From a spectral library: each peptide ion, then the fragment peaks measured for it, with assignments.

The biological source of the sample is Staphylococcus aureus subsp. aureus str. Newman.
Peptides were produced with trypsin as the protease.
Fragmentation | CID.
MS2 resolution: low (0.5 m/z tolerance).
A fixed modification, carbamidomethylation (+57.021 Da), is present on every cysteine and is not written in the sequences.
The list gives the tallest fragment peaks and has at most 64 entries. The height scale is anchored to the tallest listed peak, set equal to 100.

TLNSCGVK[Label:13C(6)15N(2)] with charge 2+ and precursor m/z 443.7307
143.2 [2];
155.2 [1];
187.1 [27] "a(2)";
215.1 [16] "b(2)";
272.3 [2];
300.2 [3];
311.1 [1];
314.0 [1];
329.3 [1];
343.2 [2];
380.3 [1];
393.5 [3] "y(7)++";
398.6 [3];
399.5 [1];
400.5 [3];
401.4 [1];
403.6 [1];
407.2 [1];
408.4 [1];
409.3 [1];
412.3 [2];
413.4 [3];
416.3 [1];
418.3 [3];
421.2 [2];
424.6 [2];
425.4 [4];
426.3 [7];
428.7 [1];
434.7 [28] "prec-H2O++";
435.4 [9];
471.4 [2] "y(4)";
486.4 [1];
558.4 [9] "y(5)";
586.5 [1];
587.4 [12];
654.5 [2] "y(6)-H2O";
655.5 [2];
671.5 [9];
672.4 [100] "y(6)";
714.4 [2];
715.5 [2];
716.5 [2];
732.5 [2] "b(7)";
739.7 [1];
785.5 [1]
Conf.: near certain, 99%

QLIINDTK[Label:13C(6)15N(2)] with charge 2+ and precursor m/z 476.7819
185.2 [1];
223.1 [10];
224.1 [2];
242.2 [1];
251.1 [3];
256.2 [4] "y(2)";
298.2 [2];
310.3 [2];
338.1 [3];
355.5 [2];
356.3 [2] "y(6)++";
371.2 [2];
397.2 [2];
423.3 [3];
451.3 [6];
458.6 [2];
459.5 [4];
460.2 [1];
464.3 [3];
465.3 [2];
467.7 [100] "prec-H2O++";
468.4 [5] "b(4)";
470.0 [1];
485.3 [9] "y(4)";
525.5 [3];
560.2 [2];
580.6 [3];
581.4 [2];
584.7 [1];
588.7 [59];
589.4 [18];
597.5 [1];
598.4 [12] "y(5)";
637.3 [3];
638.3 [1];
653.3 [1];
670.2 [2];
679.4 [3] "b(6)-H2O";
697.5 [2] "b(6)";
711.5 [4] "y(6)"
Conf.: near certain, 99%